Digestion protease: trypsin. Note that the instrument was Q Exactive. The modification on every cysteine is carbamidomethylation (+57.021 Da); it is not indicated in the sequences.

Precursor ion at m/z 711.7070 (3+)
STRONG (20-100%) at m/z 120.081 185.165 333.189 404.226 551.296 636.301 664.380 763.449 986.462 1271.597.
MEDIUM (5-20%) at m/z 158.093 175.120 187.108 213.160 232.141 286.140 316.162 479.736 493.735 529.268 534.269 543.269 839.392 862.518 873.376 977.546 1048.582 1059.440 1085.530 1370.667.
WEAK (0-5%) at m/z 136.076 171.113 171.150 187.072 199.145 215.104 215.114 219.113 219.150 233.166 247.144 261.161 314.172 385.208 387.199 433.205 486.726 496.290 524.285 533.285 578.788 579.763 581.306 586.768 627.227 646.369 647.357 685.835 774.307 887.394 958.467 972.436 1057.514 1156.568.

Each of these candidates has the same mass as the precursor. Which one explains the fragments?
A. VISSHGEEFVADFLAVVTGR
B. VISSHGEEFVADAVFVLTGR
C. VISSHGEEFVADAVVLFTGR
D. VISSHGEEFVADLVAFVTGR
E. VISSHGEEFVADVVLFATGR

VISSHGEEFVADVVLFATGR, labeled E. Looking at matched b and y ions, we get 18 for A, 18 for B, 18 for C, 18 for D and 24 for E.

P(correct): 99%
Annotated peaks:
m/z 551.296: y5
m/z 664.380: y6
m/z 763.449: y7
m/z 404.226: y4
m/z 986.462: b9
m/z 1271.597: b12
m/z 120.081: Imm-F
m/z 185.165: a2
m/z 636.301: b12^2
m/z 333.189: y3
m/z 839.392: b8
m/z 286.140: VAD internal
m/z 213.160: b2
m/z 977.546: y9
m/z 232.141: y2
m/z 493.735: b9^2
m/z 543.269: b10^2
m/z 175.120: y1
m/z 1048.582: y10
m/z 1085.530: b10
m/z 862.518: y8
m/z 316.162: y3-NH3
m/z 187.108: DV-CO internal
m/z 1370.667: b13
m/z 158.093: y1-NH3
m/z 534.269: y5-NH3
m/z 187.072: GE internal
m/z 524.285: b5
m/z 233.166: LF-CO internal
m/z 578.788: b11^2
m/z 261.161: LF internal
m/z 387.199: y4-NH3
m/z 1156.568: b11
m/z 958.467: a9
m/z 171.150: VV-CO internal
m/z 314.172: DVV internal
m/z 385.208: VADV internal
m/z 199.145: VV internal
m/z 219.150: FV-CO internal
m/z 247.144: FV internal
m/z 215.114: y2-NH3
m/z 171.113: VA internal
m/z 685.835: b13^2
m/z 215.104: DV internal
m/z 533.285: y5-H2O
m/z 496.290: a5
m/z 646.369: y6-H2O
m/z 647.357: y6-NH3
m/z 581.306: b6
m/z 219.113: FA internal